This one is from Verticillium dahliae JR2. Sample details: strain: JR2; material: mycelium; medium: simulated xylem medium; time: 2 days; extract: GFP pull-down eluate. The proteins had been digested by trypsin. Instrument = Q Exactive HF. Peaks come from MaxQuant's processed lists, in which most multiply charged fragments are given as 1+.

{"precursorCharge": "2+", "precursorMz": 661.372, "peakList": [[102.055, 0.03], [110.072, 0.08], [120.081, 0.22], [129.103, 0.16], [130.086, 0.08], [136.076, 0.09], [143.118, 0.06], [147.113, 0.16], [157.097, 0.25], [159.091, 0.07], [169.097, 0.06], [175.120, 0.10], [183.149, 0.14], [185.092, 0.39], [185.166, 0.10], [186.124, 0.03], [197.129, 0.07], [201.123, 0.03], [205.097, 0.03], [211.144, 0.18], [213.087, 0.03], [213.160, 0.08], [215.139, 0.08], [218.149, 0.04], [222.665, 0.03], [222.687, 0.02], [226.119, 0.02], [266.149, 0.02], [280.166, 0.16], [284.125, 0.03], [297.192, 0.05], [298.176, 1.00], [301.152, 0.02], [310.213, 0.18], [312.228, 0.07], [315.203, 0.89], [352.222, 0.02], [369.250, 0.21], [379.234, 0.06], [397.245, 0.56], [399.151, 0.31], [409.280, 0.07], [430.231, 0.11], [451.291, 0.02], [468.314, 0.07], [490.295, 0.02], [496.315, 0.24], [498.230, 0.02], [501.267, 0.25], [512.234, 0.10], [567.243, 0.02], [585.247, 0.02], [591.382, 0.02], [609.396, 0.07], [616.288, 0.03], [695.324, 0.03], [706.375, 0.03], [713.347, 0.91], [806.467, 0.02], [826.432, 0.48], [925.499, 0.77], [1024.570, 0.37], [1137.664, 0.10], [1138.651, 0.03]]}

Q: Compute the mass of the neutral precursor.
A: 1320.729 Da [(m/z − 1.00728) × 2].

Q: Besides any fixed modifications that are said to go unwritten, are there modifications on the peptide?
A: No modification to report.

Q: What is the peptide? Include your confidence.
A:
* SPLVVLPDADPAK, 99%

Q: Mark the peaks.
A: 147.113 is y1, 218.149 is y2, 315.203 is y3, 430.231 is y4, 501.267 is y5, 616.288 is y6, 713.347 is y7, 826.432 is y8, 925.499 is y9, 1024.570 is y10, 185.092 is b2, 298.176 is b3, 397.245 is b4, 496.315 is b5, 609.396 is b6, 129.103 is y1-H2O, 130.086 is y1-NH3, 201.123 is y2-NH3, 297.192 is y3-H2O, 280.166 is b3-H2O, 379.234 is b4-H2O, 591.382 is b6-H2O, 157.097 is a2, 369.250 is a4, 169.097 is internal PA, 183.149 is internal PL-CO, 185.166 is internal LV-CO, 211.144 is internal PL, 213.087 is internal PD, 213.160 is internal LV, 284.125 is internal PDA, 310.213 is internal PLV, 312.228 is internal LVV, 399.151 is internal PDAD, 409.280 is internal PLVV, 567.243 is internal PDADPA

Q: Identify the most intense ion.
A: At m/z 298.176 the ion is b3, which denotes the first 3 residues (SPL), charge 1+.